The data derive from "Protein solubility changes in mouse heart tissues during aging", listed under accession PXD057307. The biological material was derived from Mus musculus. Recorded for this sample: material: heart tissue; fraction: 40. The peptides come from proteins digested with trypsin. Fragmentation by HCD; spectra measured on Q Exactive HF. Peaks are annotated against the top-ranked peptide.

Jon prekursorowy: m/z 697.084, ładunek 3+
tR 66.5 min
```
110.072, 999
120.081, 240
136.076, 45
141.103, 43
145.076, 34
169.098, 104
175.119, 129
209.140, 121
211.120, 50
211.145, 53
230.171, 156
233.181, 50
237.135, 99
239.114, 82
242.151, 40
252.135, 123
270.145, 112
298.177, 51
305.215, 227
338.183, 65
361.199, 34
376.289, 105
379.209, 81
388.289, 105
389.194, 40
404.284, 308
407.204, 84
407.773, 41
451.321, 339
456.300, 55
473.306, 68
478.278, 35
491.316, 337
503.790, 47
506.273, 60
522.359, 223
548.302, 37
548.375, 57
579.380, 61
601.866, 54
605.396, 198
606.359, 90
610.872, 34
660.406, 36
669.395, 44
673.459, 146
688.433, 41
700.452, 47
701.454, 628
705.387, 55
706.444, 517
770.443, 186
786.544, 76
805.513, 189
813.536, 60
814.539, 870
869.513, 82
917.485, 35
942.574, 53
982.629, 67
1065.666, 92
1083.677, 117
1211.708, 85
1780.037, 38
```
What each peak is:
| m/z | ion |
|---|---|
| 451.321 | y1 |
| 522.359 | y2 |
| 669.395 | y3 |
| 770.443 | y4 |
| 869.513 | y5 |
| 503.790 | y6++ |
| 404.284 | b1 |
| 491.316 | b2 |
| 701.454 | b4 |
| 814.539 | b5 |
| 982.629 | b7 |
| 1083.677 | b8 |
| 610.872 | b9++ |
| 660.406 | b10++ |
| 605.396 | y3-CH4SO |
| 706.444 | y4-CH4SO |
| 805.513 | y5-CH4SO |
| 942.574 | y6-CH4SO |
| 1211.708 | y9-CH4SO |
| 473.306 | b2-H2O |
| 1065.666 | b8-H2O |
| 601.866 | b9-H2O++ |
| 376.289 | a1 |
| 673.459 | a4 |
| 786.544 | a5 |
| 141.103 | internal PA-CO |
| 169.098 | internal PA |
| 209.140 | internal HV-CO |
| 211.120 | internal TH-CO |
| 211.145 | internal PL |
| 237.135 | internal HV |
| 239.114 | internal TH |
| 252.135 | internal PAT-H2O |
| 270.145 | internal PAT |
| 298.177 | internal SPL |
| 338.183 | internal THV |
| 407.204 | internal PATH |
| 506.273 | internal PATHV |
| 110.072 | Imm-H |
| 305.215 | tag ion |
Candidate peptides:
  [+304.2071]-VSPLLPATHVTM[+15.9949]AK[+304.2071]: 0.99
Molecular formula: C82[13C]14H163N19[15N]4O25S
Backbone bonds with an ion: 11 of 13